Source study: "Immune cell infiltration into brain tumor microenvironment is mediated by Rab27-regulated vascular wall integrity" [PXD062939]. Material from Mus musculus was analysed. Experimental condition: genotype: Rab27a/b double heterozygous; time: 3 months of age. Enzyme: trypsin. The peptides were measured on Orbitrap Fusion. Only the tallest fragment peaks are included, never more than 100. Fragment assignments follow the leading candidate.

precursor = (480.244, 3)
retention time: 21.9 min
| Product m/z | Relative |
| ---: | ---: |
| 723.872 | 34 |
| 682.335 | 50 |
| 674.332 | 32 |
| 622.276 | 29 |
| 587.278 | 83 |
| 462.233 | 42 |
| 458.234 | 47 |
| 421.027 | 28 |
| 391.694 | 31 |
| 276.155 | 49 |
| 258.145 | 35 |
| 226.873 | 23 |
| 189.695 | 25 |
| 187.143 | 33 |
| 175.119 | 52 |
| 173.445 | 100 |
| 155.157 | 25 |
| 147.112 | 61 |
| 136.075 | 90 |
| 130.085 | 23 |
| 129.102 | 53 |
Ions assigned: none made
Assignment: unassigned
Precursor neutral mass: 1437.710 Da